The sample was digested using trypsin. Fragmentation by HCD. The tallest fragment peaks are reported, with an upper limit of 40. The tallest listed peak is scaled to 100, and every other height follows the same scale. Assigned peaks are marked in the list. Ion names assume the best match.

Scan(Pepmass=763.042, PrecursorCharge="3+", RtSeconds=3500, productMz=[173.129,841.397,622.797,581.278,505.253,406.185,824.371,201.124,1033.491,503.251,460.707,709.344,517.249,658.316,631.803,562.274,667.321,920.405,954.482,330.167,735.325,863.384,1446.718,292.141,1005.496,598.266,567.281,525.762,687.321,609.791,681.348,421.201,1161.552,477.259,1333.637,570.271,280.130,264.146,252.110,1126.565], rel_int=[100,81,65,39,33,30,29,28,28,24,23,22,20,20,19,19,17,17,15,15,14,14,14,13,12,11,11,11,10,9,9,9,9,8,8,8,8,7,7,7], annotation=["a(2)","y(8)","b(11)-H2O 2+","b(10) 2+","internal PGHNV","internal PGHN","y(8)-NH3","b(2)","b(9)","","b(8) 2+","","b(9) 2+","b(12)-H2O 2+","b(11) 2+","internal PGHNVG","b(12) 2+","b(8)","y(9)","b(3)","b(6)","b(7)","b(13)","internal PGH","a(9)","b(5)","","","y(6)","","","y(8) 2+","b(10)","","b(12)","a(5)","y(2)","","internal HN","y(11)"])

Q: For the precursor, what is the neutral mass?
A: Subtract 1.00728 from the m/z and multiply the result by 3: 2286.104 Da.

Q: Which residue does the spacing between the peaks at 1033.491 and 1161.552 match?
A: The residue mass of glutamine (Q) is 128.059, which matches the gap of 128.061.

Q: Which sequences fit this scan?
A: SIEMHHQGLQTALPGHNVGFN - 99%

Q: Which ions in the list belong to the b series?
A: b2, b3, b5, b6, b7, b8, b9, b10, b11, b12 and b13.

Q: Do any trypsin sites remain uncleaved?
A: Count: 0.